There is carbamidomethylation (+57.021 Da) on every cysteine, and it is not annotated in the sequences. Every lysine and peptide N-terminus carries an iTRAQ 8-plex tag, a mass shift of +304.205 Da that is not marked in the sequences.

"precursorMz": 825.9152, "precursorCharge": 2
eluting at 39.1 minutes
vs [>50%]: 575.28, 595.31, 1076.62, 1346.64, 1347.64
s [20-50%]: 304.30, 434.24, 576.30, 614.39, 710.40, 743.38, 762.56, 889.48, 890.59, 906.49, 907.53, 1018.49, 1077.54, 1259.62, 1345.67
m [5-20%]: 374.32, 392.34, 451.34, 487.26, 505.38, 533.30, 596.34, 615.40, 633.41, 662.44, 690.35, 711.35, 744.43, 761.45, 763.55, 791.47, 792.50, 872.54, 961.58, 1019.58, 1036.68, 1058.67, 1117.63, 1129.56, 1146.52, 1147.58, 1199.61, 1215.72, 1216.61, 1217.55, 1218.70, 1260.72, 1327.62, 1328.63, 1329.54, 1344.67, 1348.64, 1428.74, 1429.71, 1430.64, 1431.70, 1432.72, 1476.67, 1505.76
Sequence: SLQEQADAAEER (prob. 0.99)
Intensity explained: 45% | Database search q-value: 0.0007 | Neutral mass: 1649.816 Da
Peak assignments: 304.30 = y2; 575.28 = y5; 690.35 = y6; 761.45 = y7; 889.48 = y8; 1018.49 = y9; 1146.52 = y10; 1259.62 = y11; 392.34 = b1; 505.38 = b2; 633.41 = b3; 762.56 = b4; 890.59 = b5; 961.58 = b6; 1076.62 = b7; 1147.58 = b8; 1218.70 = b9; 1476.67 = b11; 743.38 = y7-H2O; 872.54 = b5-H2O; 1058.67 = b7-H2O; 487.26 = y4-NH3 or b2-H2O; 1129.56 = y10-NH3 or b8-H2O; 576.30 = y5+i; 763.55 = b4+i; 1019.58 = y9+i; 1077.54 = b7+i; 1260.72 = y11+i

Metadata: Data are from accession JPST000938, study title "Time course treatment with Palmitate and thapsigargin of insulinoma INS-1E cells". Source organism: Rattus rattus. Sample details: material: INS-1E insulinoma cells; strain: INS-1E. Digestion was done with trypsin. The peptide ions were fragmented by CID; the mass spectrometer was LTQ Orbitrap Velos. MS2 resolution: low (0.5 m/z tolerance).